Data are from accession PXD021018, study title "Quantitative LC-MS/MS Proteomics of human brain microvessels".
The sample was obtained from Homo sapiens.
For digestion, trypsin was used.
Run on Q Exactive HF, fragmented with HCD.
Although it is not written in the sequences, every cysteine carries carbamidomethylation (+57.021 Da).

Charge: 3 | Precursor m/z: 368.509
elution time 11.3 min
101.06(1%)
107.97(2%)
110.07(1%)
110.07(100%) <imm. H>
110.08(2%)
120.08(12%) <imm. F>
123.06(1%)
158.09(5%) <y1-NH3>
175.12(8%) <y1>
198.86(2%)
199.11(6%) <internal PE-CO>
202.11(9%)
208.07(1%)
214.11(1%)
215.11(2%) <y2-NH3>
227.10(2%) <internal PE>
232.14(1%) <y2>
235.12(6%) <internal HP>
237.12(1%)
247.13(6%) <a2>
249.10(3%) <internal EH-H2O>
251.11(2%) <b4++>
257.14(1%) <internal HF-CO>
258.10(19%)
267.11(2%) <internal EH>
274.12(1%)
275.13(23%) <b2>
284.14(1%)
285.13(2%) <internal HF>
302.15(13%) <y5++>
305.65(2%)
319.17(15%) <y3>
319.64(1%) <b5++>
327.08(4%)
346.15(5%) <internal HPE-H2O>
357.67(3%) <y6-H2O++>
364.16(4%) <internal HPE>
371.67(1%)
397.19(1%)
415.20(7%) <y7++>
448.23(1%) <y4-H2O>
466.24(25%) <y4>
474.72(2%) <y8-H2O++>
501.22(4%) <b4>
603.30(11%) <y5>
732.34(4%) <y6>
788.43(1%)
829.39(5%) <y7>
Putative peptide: HHPEHFSGR 90%
Modifications: none; Theoretical neutral mass: 1102.5057 Da; Bonds covered: 7 of 8; Measured neutral mass: 1102.505 Da